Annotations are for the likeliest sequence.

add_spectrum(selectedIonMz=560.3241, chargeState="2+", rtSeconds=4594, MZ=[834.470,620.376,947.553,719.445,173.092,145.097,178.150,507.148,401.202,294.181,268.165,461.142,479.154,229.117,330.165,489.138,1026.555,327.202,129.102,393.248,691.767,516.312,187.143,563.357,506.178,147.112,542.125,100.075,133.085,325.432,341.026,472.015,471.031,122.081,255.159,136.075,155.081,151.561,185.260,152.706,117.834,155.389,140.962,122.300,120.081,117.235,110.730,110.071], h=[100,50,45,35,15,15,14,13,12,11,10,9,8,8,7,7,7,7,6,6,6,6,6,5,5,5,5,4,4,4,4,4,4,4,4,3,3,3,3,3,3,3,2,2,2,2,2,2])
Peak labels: y1 +K at 147.112, y2 +F at 294.181, y3 +V at 393.248, y5 +GL at 563.357, y6 +G at 620.376, y7 +V at 719.445, y8 +D at 834.470, y9 +L at 947.553, b2 +AT at 173.092, b4 +LD at 401.202, y1-H2O at 129.102, b2-H2O at 155.081, b3-H2O at 268.165, a2 at 145.097, internal LD at 229.117, internal VGGL at 327.202, internal TLD at 330.165, Imm-F at 120.081
Top hit: ATLDVGGLVFK (confident)
Modifications: none; Formula: C52H86N12O15; Matched intensity: 70%; Backbone bonds with an ion: 8 of 10; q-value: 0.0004; Protein match: Zinc finger and BTB domain-containing protein 48 (ZBTB48, P10074); Species: Homo sapiens; Residues whose order the peaks leave open: A1-T2, G7-L8

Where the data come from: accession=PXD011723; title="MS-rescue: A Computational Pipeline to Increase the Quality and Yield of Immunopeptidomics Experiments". Organism: Homo sapiens. The peptides were not produced by a protease digestion step. Instrument = Orbitrap Fusion Lumos.